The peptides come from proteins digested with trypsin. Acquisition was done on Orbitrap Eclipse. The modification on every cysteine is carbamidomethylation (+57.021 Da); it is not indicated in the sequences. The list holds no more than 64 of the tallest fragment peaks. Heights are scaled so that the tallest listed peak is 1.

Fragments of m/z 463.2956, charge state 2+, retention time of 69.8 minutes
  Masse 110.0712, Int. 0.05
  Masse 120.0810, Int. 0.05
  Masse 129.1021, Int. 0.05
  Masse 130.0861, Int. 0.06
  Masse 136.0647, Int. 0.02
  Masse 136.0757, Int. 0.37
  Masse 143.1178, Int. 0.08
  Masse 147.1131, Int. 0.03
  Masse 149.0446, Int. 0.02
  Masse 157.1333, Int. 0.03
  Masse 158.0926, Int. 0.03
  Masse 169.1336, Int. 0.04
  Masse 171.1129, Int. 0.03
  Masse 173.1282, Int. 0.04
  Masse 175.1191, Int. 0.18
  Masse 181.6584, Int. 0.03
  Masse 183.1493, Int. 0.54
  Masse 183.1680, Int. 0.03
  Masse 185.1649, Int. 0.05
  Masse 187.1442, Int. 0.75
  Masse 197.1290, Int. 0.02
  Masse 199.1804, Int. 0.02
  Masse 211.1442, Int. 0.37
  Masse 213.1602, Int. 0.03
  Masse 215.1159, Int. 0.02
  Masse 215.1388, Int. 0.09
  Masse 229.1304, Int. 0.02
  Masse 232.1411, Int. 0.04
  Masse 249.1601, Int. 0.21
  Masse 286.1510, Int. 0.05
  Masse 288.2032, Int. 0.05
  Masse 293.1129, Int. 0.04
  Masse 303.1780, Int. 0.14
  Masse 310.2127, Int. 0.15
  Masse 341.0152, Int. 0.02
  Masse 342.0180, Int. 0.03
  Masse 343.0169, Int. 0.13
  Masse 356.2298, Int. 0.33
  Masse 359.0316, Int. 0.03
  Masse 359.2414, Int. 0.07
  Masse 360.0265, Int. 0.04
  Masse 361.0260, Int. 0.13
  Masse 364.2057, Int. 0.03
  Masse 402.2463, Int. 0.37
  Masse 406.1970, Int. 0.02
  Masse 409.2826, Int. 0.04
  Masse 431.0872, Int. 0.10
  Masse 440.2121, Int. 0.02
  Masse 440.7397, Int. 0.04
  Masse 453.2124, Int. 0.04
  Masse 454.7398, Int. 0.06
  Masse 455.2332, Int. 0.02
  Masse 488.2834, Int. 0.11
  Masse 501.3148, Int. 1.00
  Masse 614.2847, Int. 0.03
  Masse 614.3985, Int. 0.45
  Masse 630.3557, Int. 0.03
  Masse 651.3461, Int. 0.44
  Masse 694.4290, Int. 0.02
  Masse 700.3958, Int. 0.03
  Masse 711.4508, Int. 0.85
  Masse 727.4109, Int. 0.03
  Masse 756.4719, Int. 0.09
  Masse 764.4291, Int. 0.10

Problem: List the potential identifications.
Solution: TLPLVVAGR (prob. 0.99)

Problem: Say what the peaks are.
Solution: int VA-CO = 143.1178, y1-NH3 = 158.0926, int VA = 171.1129, y1 = 175.1191, int LP-CO = 183.1493, int LV-CO = 185.1649, a2 = 187.1442, b2-H2O = 197.1290, int LP = 211.1442, int LV = 213.1602, y2-NH3 = 215.1159, b2 = 215.1388, y2 = 232.1411, y3-NH3 = 286.1510, y3 = 303.1780, int PLV = 310.2127, y7^2 = 356.2298, y4 = 402.2463, int PLVV = 409.2826, y5 = 501.3148, y6 = 614.3985, y7-NH3 = 694.4290, y7 = 711.4508
Looks chimeric with: YLYEIAR [z=2] - y3 = 359.2414, y4 = 488.2834, y5 = 651.3461, y6 = 764.4291